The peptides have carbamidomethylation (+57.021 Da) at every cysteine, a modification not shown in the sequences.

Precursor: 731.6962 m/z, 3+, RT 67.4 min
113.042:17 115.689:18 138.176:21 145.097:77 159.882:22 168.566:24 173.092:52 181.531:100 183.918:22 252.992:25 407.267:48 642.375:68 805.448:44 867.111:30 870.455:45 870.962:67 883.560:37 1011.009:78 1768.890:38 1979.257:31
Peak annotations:
y5 642.38
y7 +KI 883.56
y16^2 1011.01
b2 +TA 173.09
a2 145.10
Best match: TASSWEEDWFAKIPLAWR
Confidence: about even, 60%
Other possibilities: n/a

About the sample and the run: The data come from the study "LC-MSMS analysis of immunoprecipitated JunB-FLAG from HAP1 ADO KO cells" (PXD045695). This sample is of Homo sapiens origin. Experimental condition: strain: HAP1; material: cells; genotype: ADO knockout, transfected with JUNB-FLAG plasmid; health: chronic myelogenous leukemia derived cell line; treatment: non-targeting control siRNA; dose: 25 nM siRNA; medium: IMDM; extract: JUNB-FLAG immunoprecipitation (Flag-Trap), Arg-C digest. The instrument was Orbitrap Eclipse, and the fragmentation method was HCD.